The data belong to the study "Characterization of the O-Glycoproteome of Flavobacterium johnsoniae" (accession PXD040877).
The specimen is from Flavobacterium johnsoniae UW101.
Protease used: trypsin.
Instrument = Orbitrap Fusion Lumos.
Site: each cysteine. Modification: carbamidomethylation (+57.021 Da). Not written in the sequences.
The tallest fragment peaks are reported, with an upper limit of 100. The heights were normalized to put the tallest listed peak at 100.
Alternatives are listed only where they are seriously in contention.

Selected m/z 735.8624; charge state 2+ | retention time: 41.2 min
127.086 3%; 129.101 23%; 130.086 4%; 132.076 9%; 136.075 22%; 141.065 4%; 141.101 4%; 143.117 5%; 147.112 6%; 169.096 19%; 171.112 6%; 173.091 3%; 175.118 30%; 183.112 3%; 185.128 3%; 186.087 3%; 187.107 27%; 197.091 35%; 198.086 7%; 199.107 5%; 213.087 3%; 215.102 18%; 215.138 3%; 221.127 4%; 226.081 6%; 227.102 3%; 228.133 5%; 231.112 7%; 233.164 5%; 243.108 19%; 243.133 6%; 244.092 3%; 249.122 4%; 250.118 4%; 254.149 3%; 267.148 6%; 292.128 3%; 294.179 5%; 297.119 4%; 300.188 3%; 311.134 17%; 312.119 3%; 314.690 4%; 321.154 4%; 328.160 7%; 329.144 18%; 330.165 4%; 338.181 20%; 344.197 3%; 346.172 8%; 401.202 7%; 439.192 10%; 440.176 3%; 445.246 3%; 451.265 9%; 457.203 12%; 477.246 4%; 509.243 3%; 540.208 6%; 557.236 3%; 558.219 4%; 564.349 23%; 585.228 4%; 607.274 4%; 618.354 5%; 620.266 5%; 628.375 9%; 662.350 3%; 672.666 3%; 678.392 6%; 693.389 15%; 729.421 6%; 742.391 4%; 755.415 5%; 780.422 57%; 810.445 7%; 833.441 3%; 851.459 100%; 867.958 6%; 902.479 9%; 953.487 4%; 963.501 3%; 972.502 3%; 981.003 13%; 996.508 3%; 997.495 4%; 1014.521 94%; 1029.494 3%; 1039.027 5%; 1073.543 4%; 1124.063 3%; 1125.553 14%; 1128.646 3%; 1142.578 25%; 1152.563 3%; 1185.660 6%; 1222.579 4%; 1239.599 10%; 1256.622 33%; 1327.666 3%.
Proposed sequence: [+42.0106]-TANQYASELIYR
Confidence in the match: 80%
Observed mass: 1469.710 Da
Explained peaks: 136.075 is Y immonium, 175.118 is y1, 186.087 is int. AN, 187.107 is a2, 197.091 is b2-H2O, 215.102 is b2, 215.138 is int. EL-CO, 243.108 is int. NQ, 243.133 is int. EL, 292.128 is int. QY, 311.134 is b3-H2O, 312.119 is b3-NH3, 321.154 is y2-NH3, 329.144 is b3, 330.165 is int. SEL, 338.181 is y2, 401.202 is int. ASEL, 439.192 is b4-H2O, 440.176 is b4-NH3, 451.265 is y3, 457.203 is b4, 564.349 is y4, 620.266 is b5, 693.389 is y5, 780.422 is y6, 833.441 is y7-H2O, 851.459 is y7, 996.508 is y8-H2O, 997.495 is y8-NH3, 1014.521 is y8, 1125.553 is y9-NH3, 1142.578 is y9, 1239.599 is y10-NH3, 1256.622 is y10, 1327.666 is y11